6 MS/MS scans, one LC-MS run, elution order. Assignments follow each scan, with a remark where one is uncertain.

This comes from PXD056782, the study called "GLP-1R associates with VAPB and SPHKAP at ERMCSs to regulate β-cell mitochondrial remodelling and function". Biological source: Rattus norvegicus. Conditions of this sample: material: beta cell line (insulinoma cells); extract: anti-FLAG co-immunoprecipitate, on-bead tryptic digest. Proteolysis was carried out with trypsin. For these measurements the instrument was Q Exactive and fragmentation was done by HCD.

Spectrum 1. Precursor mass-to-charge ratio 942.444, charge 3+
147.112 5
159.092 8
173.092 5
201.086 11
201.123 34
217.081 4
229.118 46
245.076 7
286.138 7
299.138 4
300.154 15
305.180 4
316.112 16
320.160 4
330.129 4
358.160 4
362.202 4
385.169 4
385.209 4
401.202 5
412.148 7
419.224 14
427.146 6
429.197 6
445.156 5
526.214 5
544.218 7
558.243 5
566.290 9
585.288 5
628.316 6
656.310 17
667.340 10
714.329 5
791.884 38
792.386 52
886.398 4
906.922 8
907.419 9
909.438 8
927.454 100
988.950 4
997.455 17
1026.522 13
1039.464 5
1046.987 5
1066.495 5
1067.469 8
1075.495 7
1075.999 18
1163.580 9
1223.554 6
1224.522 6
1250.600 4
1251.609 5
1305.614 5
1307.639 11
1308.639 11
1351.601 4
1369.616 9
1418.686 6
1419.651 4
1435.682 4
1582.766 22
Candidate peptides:
  VEAEDVGVYYCANLQELPYTFGGGTK as its M+2 isotope: 70%
  VEAEDVGVYYCAN(deam)LQELPYTFGGGTK as its M+1 isotope: 15%
  another sequence or form: 15%
Fragment ions, assuming the first:
147.112 5 <y1>
159.092 8 <unknown>
173.092 5 <y4-NH3²⁺>
201.086 11 <unknown>
201.123 34 <a2>
217.081 4 <unknown>
229.118 46 <b2>
245.076 7 <unknown>
286.138 7 <unknown>
299.138 4 <unknown>
300.154 15 <b3>
305.180 4 <y3>
316.112 16 <int. AED>
320.160 4 <int. GVY>
330.129 4 <int. EAE>
358.160 4 <unknown>
362.202 4 <y4>
385.169 4 <unknown>
385.209 4 <unknown>
401.202 5 <a4>
412.148 7 <unknown>
419.224 14 <y5>
427.146 6 <unknown>
429.197 6 <b4>
445.156 5 <int. EAED>
526.214 5 <b5-H2O>
544.218 7 <b5>
558.243 5 <unknown>
566.290 9 <y6>
585.288 5 <y11²⁺>
628.316 6 <unknown>
656.310 17 <unknown>
667.340 10 <y7>
714.329 5 <unknown>
791.884 38 <unknown>
792.386 52 <unknown>
886.398 4 <unknown>
906.922 8 <unknown>
907.419 9 <unknown>
909.438 8 <y9-H2O>
927.454 100 <y9>
988.950 4 <unknown>
997.455 17 <unknown>
1026.522 13 <unknown>
1039.464 5 <unknown>
1046.987 5 <unknown>
1066.495 5 <unknown>
1067.469 8 <unknown>
1075.495 7 <unknown>
1075.999 18 <unknown>
1163.580 9 <unknown>
1223.554 6 <unknown>
1224.522 6 <unknown>
1250.600 4 <unknown>
1251.609 5 <unknown>
1305.614 5 <unknown>
1307.639 11 <unknown>
1308.639 11 <unknown>
1351.601 4 <unknown>
1369.616 9 <unknown>
1418.686 6 <unknown>
1419.651 4 <unknown>
1435.682 4 <unknown>
1582.766 22 <unknown>

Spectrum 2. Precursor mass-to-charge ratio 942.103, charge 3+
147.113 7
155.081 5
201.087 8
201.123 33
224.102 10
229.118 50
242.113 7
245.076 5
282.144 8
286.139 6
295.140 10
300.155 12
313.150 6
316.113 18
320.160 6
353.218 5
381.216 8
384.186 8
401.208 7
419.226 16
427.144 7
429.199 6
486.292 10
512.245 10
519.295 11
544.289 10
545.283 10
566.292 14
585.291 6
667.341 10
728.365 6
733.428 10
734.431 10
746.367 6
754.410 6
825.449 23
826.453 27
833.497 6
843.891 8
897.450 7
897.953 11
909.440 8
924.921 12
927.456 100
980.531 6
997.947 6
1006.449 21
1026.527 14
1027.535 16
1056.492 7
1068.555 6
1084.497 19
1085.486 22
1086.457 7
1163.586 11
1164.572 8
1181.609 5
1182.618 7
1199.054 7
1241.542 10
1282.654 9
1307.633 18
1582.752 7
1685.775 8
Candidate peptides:
  VEAEDVGVYYCAN(deam)LQELPYTFGGGTK: 55%
  VEAEDVGVYYCANLQ(deam)ELPYTFGGGTK: 25%
  another sequence or form: 20%
Fragment ions, assuming the first:
147.113 7 <y1>
155.081 5 <unknown>
201.087 8 <unknown>
201.123 33 <a2>
224.102 10 <unknown>
229.118 50 <b2>
242.113 7 <unknown>
245.076 5 <unknown>
282.144 8 <b3-H2O>
286.139 6 <unknown>
295.140 10 <unknown>
300.155 12 <b3>
313.150 6 <unknown>
316.113 18 <int. AED>
320.160 6 <int. GVY>
353.218 5 <unknown>
381.216 8 <unknown>
384.186 8 <unknown>
401.208 7 <unknown>
419.226 16 <y5>
427.144 7 <unknown>
429.199 6 <b4>
486.292 10 <unknown>
512.245 10 <unknown>
519.295 11 <unknown>
544.289 10 <unknown>
545.283 10 <unknown>
566.292 14 <y6>
585.291 6 <y11²⁺>
667.341 10 <y7>
728.365 6 <unknown>
733.428 10 <unknown>
734.431 10 <unknown>
746.367 6 <unknown>
754.410 6 <unknown>
825.449 23 <unknown>
826.453 27 <unknown>
833.497 6 <unknown>
843.891 8 <unknown>
897.450 7 <unknown>
897.953 11 <unknown>
909.440 8 <y9-H2O>
924.921 12 <unknown>
927.456 100 <y9>
980.531 6 <unknown>
997.947 6 <unknown>
1006.449 21 <unknown>
1026.527 14 <unknown>
1027.535 16 <unknown>
1056.492 7 <unknown>
1068.555 6 <unknown>
1084.497 19 <unknown>
1085.486 22 <unknown>
1086.457 7 <unknown>
1163.586 11 <unknown>
1164.572 8 <unknown>
1181.609 5 <unknown>
1182.618 7 <unknown>
1199.054 7 <unknown>
1241.542 10 <unknown>
1282.654 9 <unknown>
1307.633 18 <unknown>
1582.752 7 <unknown>
1685.775 8 <unknown>

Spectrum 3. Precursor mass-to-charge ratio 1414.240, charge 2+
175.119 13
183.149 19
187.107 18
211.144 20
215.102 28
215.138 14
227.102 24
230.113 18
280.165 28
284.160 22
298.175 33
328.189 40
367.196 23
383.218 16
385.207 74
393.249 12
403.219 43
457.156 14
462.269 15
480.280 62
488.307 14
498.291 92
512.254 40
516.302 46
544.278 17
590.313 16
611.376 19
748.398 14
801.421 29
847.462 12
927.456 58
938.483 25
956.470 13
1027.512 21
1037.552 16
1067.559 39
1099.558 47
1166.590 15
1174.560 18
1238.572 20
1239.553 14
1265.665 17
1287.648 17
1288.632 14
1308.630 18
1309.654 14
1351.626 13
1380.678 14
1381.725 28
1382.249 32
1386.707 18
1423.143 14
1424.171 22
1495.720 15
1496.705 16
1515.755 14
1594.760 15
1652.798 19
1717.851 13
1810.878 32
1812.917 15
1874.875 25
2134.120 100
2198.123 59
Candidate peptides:
  STLTLIPLLGTHEVIFAFVM(ox)DEHAR as its M+1 isotope: 90%
Fragment ions:
175.119 13 <y1>
183.149 19 <unknown>
187.107 18 <unknown>
211.144 20 <unknown>
215.102 28 <unknown>
215.138 14 <unknown>
227.102 24 <unknown>
230.113 18 <unknown>
280.165 28 <unknown>
284.160 22 <b3-H2O>
298.175 33 <unknown>
328.189 40 <unknown>
367.196 23 <unknown>
383.218 16 <y3>
385.207 74 <b4-H2O>
393.249 12 <unknown>
403.219 43 <b4>
457.156 14 <unknown>
462.269 15 <unknown>
480.280 62 <unknown>
488.307 14 <a5>
498.291 92 <b5-H2O>
512.254 40 <y4>
516.302 46 <b5>
544.278 17 <unknown>
590.313 16 <unknown>
611.376 19 <b6-H2O>
748.398 14 <unknown>
801.421 29 <unknown>
847.462 12 <unknown>
927.456 58 <unknown>
938.483 25 <unknown>
956.470 13 <unknown>
1027.512 21 <unknown>
1037.552 16 <unknown>
1067.559 39 <y19-CH4SO²⁺>
1099.558 47 <y19²⁺>
1166.590 15 <unknown>
1174.560 18 <y10-CH4SO>
1238.572 20 <y10>
1239.553 14 <unknown>
1265.665 17 <unknown>
1287.648 17 <y11-CH4SO>
1288.632 14 <unknown>
1308.630 18 <unknown>
1309.654 14 <unknown>
1351.626 13 <y11>
1380.678 14 <unknown>
1381.725 28 <unknown>
1382.249 32 <unknown>
1386.707 18 <y12-CH4SO>
1423.143 14 <unknown>
1424.171 22 <unknown>
1495.720 15 <unknown>
1496.705 16 <unknown>
1515.755 14 <y13-CH4SO>
1594.760 15 <unknown>
1652.798 19 <unknown>
1717.851 13 <unknown>
1810.878 32 <y16-CH4SO>
1812.917 15 <unknown>
1874.875 25 <y16>
2134.120 100 <unknown>
2198.123 59 <y19>

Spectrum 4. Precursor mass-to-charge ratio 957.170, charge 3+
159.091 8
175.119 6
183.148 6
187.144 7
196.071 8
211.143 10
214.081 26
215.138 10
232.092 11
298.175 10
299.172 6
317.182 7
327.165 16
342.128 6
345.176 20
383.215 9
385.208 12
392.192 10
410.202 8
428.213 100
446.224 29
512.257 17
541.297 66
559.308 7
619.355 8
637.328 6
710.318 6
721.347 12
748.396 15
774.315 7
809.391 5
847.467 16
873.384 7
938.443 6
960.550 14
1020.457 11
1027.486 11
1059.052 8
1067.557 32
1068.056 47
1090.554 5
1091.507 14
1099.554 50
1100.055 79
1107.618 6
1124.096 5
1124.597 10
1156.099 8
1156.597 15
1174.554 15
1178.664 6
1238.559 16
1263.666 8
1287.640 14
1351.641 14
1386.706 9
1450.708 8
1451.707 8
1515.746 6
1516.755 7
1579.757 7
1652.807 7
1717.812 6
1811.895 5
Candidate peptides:
  (carb)-STLTLIPLLGTHEVIFAFVM(ox)DEHAR: 90%
Fragment ions:
159.091 8 <unknown>
175.119 6 <y1>
183.148 6 <int. IP-CO>
187.144 7 <int. TL-CO>
196.071 8 <unknown>
211.143 10 <int. IP>
214.081 26 <b2-H2O>
215.138 10 <int. TL>
232.092 11 <b2>
298.175 10 <unknown>
299.172 6 <unknown>
317.182 7 <a3>
327.165 16 <b3-H2O>
342.128 6 <unknown>
345.176 20 <b3>
383.215 9 <y3>
385.208 12 <unknown>
392.192 10 <unknown>
410.202 8 <unknown>
428.213 100 <b4-H2O>
446.224 29 <b4>
512.257 17 <y4>
541.297 66 <b5-H2O>
559.308 7 <b5>
619.355 8 <int. PLLGTH>
637.328 6 <unknown>
710.318 6 <y6-CH4SO>
721.347 12 <unknown>
748.396 15 <unknown>
774.315 7 <y6>
809.391 5 <y7-CH4SO>
847.467 16 <unknown>
873.384 7 <y7>
938.443 6 <unknown>
960.550 14 <unknown>
1020.457 11 <y8>
1027.486 11 <y9-CH4SO>
1059.052 8 <unknown>
1067.557 32 <y19-CH4SO²⁺>
1068.056 47 <y19-CH4SO²⁺+i>
1090.554 5 <y19-H2O²⁺>
1091.507 14 <unknown>
1099.554 50 <y19²⁺>
1100.055 79 <y19²⁺+i>
1107.618 6 <unknown>
1124.096 5 <y20-CH4SO²⁺>
1124.597 10 <y20-CH4SO²⁺+i>
1156.099 8 <y20²⁺>
1156.597 15 <y20²⁺+i>
1174.554 15 <y10-CH4SO>
1178.664 6 <unknown>
1238.559 16 <y10>
1263.666 8 <unknown>
1287.640 14 <y11-CH4SO>
1351.641 14 <y11>
1386.706 9 <y12-CH4SO>
1450.708 8 <y12>
1451.707 8 <y12+i>
1515.746 6 <unknown>
1516.755 7 <unknown>
1579.757 7 <y13>
1652.807 7 <y14-CH4SO>
1717.812 6 <unknown>
1811.895 5 <unknown>

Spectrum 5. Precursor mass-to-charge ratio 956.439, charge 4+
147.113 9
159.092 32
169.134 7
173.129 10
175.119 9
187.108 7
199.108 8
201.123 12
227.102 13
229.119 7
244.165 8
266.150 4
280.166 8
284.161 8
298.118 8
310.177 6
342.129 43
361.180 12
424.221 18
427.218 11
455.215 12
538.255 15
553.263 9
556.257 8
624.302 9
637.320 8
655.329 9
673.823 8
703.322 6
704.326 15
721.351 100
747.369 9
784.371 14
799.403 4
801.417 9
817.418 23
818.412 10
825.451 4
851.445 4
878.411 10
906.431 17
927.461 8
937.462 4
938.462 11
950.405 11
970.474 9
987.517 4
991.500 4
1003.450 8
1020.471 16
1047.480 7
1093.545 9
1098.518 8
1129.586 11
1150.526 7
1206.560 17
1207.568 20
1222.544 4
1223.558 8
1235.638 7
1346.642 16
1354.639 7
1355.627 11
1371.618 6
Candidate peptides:
  DKVSLTCMITDFFPEDITVEW(ox)QWNGQPAENYK as its M+2 isotope: 60%
  DKVSLTCMITDFFPEDITVEWQW(ox)NGQPAENYK as its M+2 isotope: 20%
  DKVSLTCMITDFFP(ox)EDITVEWQWNGQPAENYK as its M+2 isotope: 10%
Fragment ions, assuming the first:
147.113 9 <y1>
159.092 32 <imm W>
169.134 7 <unknown>
173.129 10 <int. SL-CO>
175.119 9 <unknown>
187.108 7 <int. VS>
199.108 8 <unknown>
201.123 12 <int. SL>
227.102 13 <b2-NH3>
229.119 7 <int. DI>
244.165 8 <unknown>
266.150 4 <unknown>
280.166 8 <unknown>
284.161 8 <unknown>
298.118 8 <unknown>
310.177 6 <y2>
342.129 43 <int. PED>
361.180 12 <y6²⁺>
424.221 18 <y3>
427.218 11 <unknown>
455.215 12 <int. PEDI>
538.255 15 <b10-NH3²⁺>
553.263 9 <y4>
556.257 8 <unknown>
624.302 9 <y5>
637.320 8 <unknown>
655.329 9 <int. PEDITV>
673.823 8 <unknown>
703.322 6 <unknown>
704.326 15 <y6-NH3>
721.351 100 <y6>
747.369 9 <b7>
784.371 14 <unknown>
799.403 4 <unknown>
801.417 9 <unknown>
817.418 23 <unknown>
818.412 10 <unknown>
825.451 4 <unknown>
851.445 4 <unknown>
878.411 10 <b8>
906.431 17 <y8>
927.461 8 <unknown>
937.462 4 <unknown>
938.462 11 <unknown>
950.405 11 <unknown>
970.474 9 <unknown>
987.517 4 <unknown>
991.500 4 <b9>
1003.450 8 <y9-NH3>
1020.471 16 <y9>
1047.480 7 <y17²⁺>
1093.545 9 <unknown>
1098.518 8 <unknown>
1129.586 11 <unknown>
1150.526 7 <unknown>
1206.560 17 <y10>
1207.568 20 <b11>
1222.544 4 <unknown>
1223.558 8 <unknown>
1235.638 7 <unknown>
1346.642 16 <unknown>
1354.639 7 <b12>
1355.627 11 <unknown>
1371.618 6 <unknown>

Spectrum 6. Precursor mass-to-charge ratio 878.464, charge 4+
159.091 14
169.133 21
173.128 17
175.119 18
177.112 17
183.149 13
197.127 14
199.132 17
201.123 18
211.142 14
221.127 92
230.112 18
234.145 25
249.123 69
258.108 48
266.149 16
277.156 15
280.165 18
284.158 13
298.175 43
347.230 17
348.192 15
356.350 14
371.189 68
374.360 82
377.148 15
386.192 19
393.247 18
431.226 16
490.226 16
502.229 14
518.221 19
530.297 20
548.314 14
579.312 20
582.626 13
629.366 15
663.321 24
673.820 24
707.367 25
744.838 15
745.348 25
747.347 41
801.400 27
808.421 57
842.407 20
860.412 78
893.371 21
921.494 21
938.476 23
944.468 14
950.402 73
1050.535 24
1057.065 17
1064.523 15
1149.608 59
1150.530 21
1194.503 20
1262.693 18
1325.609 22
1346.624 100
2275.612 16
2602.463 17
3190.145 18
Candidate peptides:
  TFVSLVPTSAHTGDGMGSLIYLLVELTQTMLSK as its M+1 isotope: 90%
Fragment ions:
159.091 14 <unknown>
169.133 21 <unknown>
173.128 17 <unknown>
175.119 18 <unknown>
177.112 17 <unknown>
183.149 13 <unknown>
197.127 14 <unknown>
199.132 17 <unknown>
201.123 18 <unknown>
211.142 14 <unknown>
221.127 92 <a2>
230.112 18 <unknown>
234.145 25 <y2>
249.123 69 <b2>
258.108 48 <unknown>
266.149 16 <unknown>
277.156 15 <unknown>
280.165 18 <int. VPT-H2O>
284.158 13 <unknown>
298.175 43 <int. VPT>
347.230 17 <y3>
348.192 15 <b3>
356.350 14 <unknown>
371.189 68 <unknown>
374.360 82 <unknown>
377.148 15 <unknown>
386.192 19 <unknown>
393.247 18 <unknown>
431.226 16 <unknown>
490.226 16 <unknown>
502.229 14 <unknown>
518.221 19 <unknown>
530.297 20 <b5-H2O>
548.314 14 <b5>
579.312 20 <y5>
582.626 13 <unknown>
629.366 15 <b6-H2O>
663.321 24 <unknown>
673.820 24 <unknown>
707.367 25 <y6>
744.838 15 <unknown>
745.348 25 <unknown>
747.347 41 <unknown>
801.400 27 <b16²⁺>
808.421 57 <y7>
842.407 20 <unknown>
860.412 78 <unknown>
893.371 21 <unknown>
921.494 21 <y8>
938.476 23 <unknown>
944.468 14 <unknown>
950.402 73 <unknown>
1050.535 24 <y9>
1057.065 17 <unknown>
1064.523 15 <unknown>
1149.608 59 <y10>
1150.530 21 <unknown>
1194.503 20 <unknown>
1262.693 18 <y11>
1325.609 22 <unknown>
1346.624 100 <unknown>
2275.612 16 <unknown>
2602.463 17 <unknown>
3190.145 18 <unknown>